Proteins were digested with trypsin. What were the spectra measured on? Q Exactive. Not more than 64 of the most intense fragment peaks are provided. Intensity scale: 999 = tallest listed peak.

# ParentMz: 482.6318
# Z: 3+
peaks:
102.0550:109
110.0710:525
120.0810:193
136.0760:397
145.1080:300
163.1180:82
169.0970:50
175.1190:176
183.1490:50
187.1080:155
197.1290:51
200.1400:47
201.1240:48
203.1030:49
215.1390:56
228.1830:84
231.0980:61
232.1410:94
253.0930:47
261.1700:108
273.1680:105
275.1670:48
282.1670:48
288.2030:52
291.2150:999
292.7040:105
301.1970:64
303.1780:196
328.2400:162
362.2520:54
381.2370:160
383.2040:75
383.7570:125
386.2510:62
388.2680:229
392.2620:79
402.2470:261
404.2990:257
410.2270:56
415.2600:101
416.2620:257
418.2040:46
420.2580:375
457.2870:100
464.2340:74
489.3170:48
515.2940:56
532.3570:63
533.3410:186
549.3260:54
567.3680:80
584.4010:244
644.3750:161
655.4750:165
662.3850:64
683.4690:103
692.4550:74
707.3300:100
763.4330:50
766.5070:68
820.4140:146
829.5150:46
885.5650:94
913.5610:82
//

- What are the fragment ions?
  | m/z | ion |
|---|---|
| 291.2150 | y_1 +K(itraq4) |
| 420.2580 | y_2 +E |
| 533.3410 | y_3 +I |
| 662.3850 | y_4 +E |
| 763.4330 | y_5 +T |
| 584.4010 | b_4 |
| 292.7040 | b_4 2+ |
| 683.4690 | b_5 +V |
| 913.5610 | b_7 +TE |
| 457.2870 | b_7 2+ |
| 402.2470 | y_2-H2O |
| 644.3750 | y_4-H2O |
| 766.5070 | b_6-H2O |
| 383.7570 | b_6-H2O 2+ |
| 655.4750 | a_5 |
| 885.5650 | a_7 |
| 102.0550 | imm. E |
| 145.1080 | whole tag |

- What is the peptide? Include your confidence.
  {"(itraq4)-RLIGVTEIEK(itraq4)": 0.90}

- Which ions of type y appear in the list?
  y1, y2, y3, y4 and y5.

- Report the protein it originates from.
  1-acyl-sn-glycerol-3-phosphate acyltransferase gamma (Agpat3, Q9D517), residues 354 to 363.

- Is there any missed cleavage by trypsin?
  1; cleavage was missed after R1.